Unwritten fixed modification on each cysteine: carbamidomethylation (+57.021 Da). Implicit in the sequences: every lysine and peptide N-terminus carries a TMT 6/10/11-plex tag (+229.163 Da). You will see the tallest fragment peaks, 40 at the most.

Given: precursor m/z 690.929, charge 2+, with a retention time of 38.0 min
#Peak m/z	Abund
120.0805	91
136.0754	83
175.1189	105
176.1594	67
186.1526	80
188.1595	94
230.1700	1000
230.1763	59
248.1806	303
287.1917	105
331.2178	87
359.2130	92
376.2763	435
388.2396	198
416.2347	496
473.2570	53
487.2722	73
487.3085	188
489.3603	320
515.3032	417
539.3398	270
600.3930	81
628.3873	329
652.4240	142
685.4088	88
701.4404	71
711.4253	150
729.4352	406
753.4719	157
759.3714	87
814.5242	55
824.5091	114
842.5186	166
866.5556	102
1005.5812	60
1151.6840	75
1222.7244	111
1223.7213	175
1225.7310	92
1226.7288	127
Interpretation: GEVLTLYK
Match confidence: 99%
Monoisotopic mass: 1379.8430 Da
Share of listed intensity explained: 70%
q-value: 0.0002
Source protein: RCG29836, isoform CRA_a (Etfrf1, A6IMZ9)
Species: Rattus norvegicus
Order not fixed by the main ion series: none
Matched peaks:
ion	m/z
y1	376.2763
y2	539.3398
y3	652.4240
y4	753.4719
y5	866.5556
b1	287.1917
b2	416.2347
b3	515.3032
b4	628.3873
b5	729.4352
b6	842.5186
b7	1005.5812
b5-H2O	711.4253
b6-H2O	824.5091
a2	388.2396
a3	487.3085
a4	600.3930
a5	701.4404
a6	814.5242
imm Y	136.0754
cleaved tag	230.1700

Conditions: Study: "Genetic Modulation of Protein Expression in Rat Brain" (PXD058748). Sample species: Rattus norvegicus. Conditions of this sample: material: whole brain. Digest: trypsin. Instrument = Orbitrap Fusion; fragmentation = HCD.